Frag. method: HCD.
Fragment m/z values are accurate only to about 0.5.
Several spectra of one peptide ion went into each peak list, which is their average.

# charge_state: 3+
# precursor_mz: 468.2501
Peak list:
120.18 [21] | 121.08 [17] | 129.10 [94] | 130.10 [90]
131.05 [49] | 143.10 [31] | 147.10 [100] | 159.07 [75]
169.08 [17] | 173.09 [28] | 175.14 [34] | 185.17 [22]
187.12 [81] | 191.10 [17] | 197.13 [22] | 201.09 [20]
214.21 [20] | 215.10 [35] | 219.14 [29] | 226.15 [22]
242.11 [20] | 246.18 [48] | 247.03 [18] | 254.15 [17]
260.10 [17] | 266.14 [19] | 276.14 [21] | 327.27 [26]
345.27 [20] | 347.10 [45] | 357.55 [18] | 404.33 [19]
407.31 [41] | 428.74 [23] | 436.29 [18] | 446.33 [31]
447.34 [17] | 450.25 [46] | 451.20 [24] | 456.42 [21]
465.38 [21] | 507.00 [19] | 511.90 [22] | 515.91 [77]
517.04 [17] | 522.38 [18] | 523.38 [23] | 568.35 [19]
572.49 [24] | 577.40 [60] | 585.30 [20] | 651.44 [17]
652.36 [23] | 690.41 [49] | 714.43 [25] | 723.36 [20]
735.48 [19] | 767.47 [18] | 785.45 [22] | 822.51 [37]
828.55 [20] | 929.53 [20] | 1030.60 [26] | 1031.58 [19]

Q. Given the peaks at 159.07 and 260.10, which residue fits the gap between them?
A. With a residue mass of 101.05, threonine (T) matches the gap of 101.03.

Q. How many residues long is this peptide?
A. A total of 13 residues.

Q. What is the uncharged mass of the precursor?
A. 1401.728 Da, i.e. (m/z − 1.00728) × 3.

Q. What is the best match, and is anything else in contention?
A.
* TGTLTTNHMTVVK | 99%

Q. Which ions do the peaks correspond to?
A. 147.10 = y1, 129.10 = y1-H2O, 515.91 = y9²⁺, 159.07 = b2, 577.40 = y5, 246.18 = y2, 446.33 = y4, 1030.60 = y9, 327.27 = y3-H2O, 714.43 = y6, 572.49 = y10²⁺, 465.38 = y8²⁺, 929.53 = y8, 828.55 = y7, 242.11 = b3-H2O, 345.27 = y3, 1031.58 = y9 13C, 651.44 = y12²⁺, 260.10 = b3

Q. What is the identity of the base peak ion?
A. The signal at m/z 147.10 is annotated y1: the last residue (K), charge 1+.

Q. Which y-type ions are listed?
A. y1, y2, y3, y4, y5, y6, y7, y8, y9, y10 and y12.

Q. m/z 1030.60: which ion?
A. The peak at m/z 1030.60 is y9: the last 9 residues (TTNHMTVVK), charge 1+.